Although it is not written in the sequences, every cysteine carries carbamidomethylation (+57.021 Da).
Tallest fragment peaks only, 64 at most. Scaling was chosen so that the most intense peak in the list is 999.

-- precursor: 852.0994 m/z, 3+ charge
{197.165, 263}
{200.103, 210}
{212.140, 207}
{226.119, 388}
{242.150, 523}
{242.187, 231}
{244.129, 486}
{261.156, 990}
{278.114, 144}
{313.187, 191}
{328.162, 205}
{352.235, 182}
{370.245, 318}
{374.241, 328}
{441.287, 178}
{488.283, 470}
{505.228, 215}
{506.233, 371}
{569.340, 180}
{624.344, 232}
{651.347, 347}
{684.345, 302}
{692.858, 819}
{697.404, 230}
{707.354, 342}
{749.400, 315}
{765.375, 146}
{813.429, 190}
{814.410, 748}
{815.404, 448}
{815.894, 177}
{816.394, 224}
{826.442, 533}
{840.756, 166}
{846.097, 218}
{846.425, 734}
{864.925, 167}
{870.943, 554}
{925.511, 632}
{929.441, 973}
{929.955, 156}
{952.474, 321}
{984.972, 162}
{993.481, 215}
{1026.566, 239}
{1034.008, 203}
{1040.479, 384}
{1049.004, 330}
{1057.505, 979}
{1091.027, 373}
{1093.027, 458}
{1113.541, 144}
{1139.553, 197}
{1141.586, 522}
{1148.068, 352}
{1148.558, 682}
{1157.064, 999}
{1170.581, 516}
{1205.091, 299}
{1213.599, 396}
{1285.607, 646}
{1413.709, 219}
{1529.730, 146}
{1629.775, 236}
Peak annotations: 261.156 [y2 +NK] | 374.241 [y3 +L] | 488.283 [y4 +N] | 651.347 [y5 +Y] | 814.410 [y6 +Y] | 929.441 [y7 +D] | 1057.505 [y8 +Q] | 1170.581 [y9 +L] | 1285.607 [y10 +D] | 1413.709 [y11 +K] | 707.354 [y11^2+] | 1629.775 [y13 +TD] | 864.925 [y14^2+ +V] | 993.481 [y16^2+ +QE] | 1093.027 [y18^2+ +AQ] | 1157.064 [y19^2+ +Q] | 1213.599 [y20^2+ +I] | 242.187 [b2 +KI] | 370.245 [b3 +Q] | 441.287 [b4 +A] | 569.340 [b5 +Q] | 697.404 [b6 +Q] | 826.442 [b7 +E] | 925.511 [b8 +V] | 1026.566 [b9 +T] | 1141.586 [b10 +D] | 692.858 [b12^2+ +KD] | 749.400 [b13^2+ +L] | 813.429 [b14^2+ +Q] | 870.943 [b15^2+ +D] | 952.474 [b16^2+ +Y] | 1034.008 [b17^2+ +Y] | 1091.027 [b18^2+ +N] | 244.129 [y2-NH3] | 1040.479 [y8-NH3] | 984.972 [y16-NH3^2+] | 1205.091 [y20-NH3^2+] | 352.235 [b3-H2O] | 212.140 [b4-H2O^2+] | 684.345 [b12-NH3^2+] | 846.097 [parent-H2O^3+] | 846.425 [parent-NH3^3+] | 200.103 [int QA] | 242.150 [int IQ] | 278.114 [int YN] | 313.187 [int IQA] | 328.162 [int QAQ] | 815.404 [y6 isotope] | 816.394 [y6 2nd isotope]
Best candidate: KIQAQQEVTDKDLQDYYNLNK - 0.99
Mods: none
Precursor error: +2.1 ppm
Share of listed intensity explained: 83%
Cleavages seen: 19 of 20
Taxon: Photorhabdus laumondii
Residues the ladder does not order: N20-K21

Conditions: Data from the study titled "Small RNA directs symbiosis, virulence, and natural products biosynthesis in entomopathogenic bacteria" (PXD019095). The sample originates from Photorhabdus laumondii. Enzyme used for proteolysis: trypsin. The instrument was Q Exactive.